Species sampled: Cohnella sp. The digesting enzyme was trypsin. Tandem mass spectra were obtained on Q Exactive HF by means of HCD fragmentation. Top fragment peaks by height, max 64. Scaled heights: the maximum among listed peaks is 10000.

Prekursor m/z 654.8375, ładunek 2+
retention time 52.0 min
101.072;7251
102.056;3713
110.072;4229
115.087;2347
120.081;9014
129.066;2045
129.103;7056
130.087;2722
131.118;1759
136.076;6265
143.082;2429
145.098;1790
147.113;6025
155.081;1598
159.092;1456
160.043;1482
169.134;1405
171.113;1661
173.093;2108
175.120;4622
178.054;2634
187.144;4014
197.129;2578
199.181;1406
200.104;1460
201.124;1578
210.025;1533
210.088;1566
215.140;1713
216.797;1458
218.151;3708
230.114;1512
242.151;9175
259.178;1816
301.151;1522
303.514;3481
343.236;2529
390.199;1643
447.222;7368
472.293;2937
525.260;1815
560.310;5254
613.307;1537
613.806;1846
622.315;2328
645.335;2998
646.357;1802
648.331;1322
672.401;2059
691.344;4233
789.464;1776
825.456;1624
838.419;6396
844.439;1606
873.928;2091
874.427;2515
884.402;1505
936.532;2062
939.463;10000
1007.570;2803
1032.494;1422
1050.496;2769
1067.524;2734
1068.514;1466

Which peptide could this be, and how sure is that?
  GALQTFMIGGDAK, 0.99

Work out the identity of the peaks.
  101.072 a2
  120.081 imm F
  129.066 b2
  129.103 y1-H2O
  130.087 y1-NH3
  147.113 y1
  171.113 int IG
  201.124 y2-NH3
  218.151 y2
  230.114 int QT
  242.151 b3
  390.199 y4
  447.222 y5
  525.260 y10-H2O²⁺
  560.310 y6
  691.344 y7
  838.419 y8
  844.439 b8-H2O
  939.463 y9
  1050.496 y10-NH3
  1067.524 y10

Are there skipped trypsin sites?
It has none.

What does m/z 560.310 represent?
At m/z 560.310 the ion is y6, which denotes the last 6 residues (IGGDAK), charge 1+.

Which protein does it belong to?
Alpha-amylase family glycosyl hydrolase (KB449_26665, A0ABT6TQH7, Cohnella hashimotonis), residues 831 to 843.